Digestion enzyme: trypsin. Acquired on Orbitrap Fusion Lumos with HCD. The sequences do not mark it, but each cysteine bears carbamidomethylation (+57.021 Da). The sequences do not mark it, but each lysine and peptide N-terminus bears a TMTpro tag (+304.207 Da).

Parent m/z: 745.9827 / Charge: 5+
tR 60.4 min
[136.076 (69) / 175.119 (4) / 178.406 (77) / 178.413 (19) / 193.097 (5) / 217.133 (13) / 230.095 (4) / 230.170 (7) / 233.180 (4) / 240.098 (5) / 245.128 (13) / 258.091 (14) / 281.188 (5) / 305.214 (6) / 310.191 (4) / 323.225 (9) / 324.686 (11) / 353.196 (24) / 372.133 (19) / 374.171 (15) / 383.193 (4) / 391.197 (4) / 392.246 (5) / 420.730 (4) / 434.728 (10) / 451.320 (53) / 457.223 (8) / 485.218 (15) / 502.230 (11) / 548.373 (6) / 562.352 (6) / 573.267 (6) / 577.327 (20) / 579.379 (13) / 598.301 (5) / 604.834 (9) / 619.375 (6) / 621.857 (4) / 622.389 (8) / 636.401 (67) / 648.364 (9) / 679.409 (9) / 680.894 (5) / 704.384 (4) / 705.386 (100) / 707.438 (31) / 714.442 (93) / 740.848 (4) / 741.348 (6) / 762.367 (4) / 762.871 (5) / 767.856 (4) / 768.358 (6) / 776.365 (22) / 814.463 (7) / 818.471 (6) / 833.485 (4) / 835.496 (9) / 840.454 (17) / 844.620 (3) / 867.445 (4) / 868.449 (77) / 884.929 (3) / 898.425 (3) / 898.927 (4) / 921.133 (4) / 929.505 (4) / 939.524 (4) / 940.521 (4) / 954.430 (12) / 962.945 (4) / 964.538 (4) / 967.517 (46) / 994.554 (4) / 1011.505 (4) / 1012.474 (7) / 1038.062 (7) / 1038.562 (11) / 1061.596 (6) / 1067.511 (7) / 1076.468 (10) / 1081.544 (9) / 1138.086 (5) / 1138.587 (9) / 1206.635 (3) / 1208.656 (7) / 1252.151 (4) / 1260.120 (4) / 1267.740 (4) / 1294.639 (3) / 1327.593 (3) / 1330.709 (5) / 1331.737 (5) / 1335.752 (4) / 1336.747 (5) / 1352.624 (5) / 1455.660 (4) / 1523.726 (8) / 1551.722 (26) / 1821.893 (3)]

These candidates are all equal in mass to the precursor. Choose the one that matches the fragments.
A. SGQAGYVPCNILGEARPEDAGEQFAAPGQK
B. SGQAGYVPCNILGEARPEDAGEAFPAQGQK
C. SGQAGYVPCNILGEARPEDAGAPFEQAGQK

Candidate C. b and y ions matched to peaks: 13 for A, 14 for B and 17 for C.

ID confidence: very high
Explained peaks: 451.320 is y1 | 579.379 is y2 | 636.401 is y3 | 707.438 is y4 | 835.496 is y5 | 964.538 is y6 | 1208.656 is y8 | 604.834 is y8++ | 704.384 is y11++ | 1081.544 is y18++ | 1138.086 is y19++ | 392.246 is b1 | 577.327 is b3 | 648.364 is b4 | 705.386 is b5 | 868.449 is b6 | 967.517 is b7 | 562.352 is y2-NH3 | 619.375 is y3-NH3 | 310.191 is y3-NH3++ | 818.471 is y5-NH3 | 840.454 is a6 | 939.524 is a7 | 217.133 is int PF-CO | 230.095 is int PC-CO | 245.128 is int PF | 258.091 is int PC | 372.133 is int PCN | 374.171 is int PFE | 391.197 is int AGYV | 485.218 is int PCNI | 502.230 is int PFEQ | 573.267 is int PFEQA | 598.301 is int PCNIL | 136.076 is imm(Y) | 305.214 is whole tag | 940.521 is a7 M+1 | 1138.587 is y19++ M+1